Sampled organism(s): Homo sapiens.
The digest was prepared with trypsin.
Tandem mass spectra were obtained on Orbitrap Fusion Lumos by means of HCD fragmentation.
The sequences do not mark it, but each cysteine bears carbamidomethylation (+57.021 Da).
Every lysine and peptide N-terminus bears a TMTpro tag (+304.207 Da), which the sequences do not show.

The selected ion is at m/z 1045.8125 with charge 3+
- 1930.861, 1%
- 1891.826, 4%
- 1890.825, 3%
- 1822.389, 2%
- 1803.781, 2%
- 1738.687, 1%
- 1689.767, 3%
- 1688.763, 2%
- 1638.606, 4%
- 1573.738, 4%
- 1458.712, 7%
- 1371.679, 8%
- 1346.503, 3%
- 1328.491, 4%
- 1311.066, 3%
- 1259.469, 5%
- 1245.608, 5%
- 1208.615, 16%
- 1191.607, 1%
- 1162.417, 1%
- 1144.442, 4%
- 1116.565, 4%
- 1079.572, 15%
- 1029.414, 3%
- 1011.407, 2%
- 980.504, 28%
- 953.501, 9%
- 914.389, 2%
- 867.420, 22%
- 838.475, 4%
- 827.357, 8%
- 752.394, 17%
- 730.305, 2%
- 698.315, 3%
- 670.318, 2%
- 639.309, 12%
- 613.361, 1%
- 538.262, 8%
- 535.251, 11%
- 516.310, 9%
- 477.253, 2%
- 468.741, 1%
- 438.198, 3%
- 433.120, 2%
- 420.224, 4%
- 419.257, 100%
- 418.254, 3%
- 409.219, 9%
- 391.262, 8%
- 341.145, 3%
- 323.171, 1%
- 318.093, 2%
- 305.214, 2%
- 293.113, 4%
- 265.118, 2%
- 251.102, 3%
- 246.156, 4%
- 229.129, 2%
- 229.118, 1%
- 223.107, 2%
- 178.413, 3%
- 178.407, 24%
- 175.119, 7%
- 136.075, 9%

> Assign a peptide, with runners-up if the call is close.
{"NPPPQDYESDDDSYEVLDLTEYAR": "secure, 99%"}

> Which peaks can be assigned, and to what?
y1 175.119; y2 246.156; y3 409.219; y4 538.262; y5 639.309; y6 752.394; y7 867.420; y8 980.504; y9 1079.572; y10 1208.615; y11 1371.679; y12 1458.712; y13 1573.738; y14 1688.763; y15 1803.781; y16 1890.825; b1 419.257; b2 516.310; b3 613.361; b5 838.475; b6 953.501; b7 1116.565; b8 1245.608; y2-NH3 229.129; a1 391.262; int. SY-CO 223.107; int. EV 229.118; int. SY 251.102; int. YE-CO 265.118; int. YE 293.113; int. SDD 318.093; int. PPQ 323.171; int. PQD 341.145; int. PPPQ 420.224; int. SDDD 433.120; int. PPQD 438.198; int. PPPQD 535.251; int. PPPQDY 698.315; int. PPQDYE 730.305; Imm-Y 136.075; intact tag 305.214; y14 iso1 1689.767; y16 iso1 1891.826

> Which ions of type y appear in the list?
y1, y2, y3, y4, y5, y6, y7, y8, y9, y10, y11, y12, y13, y14, y15 and y16.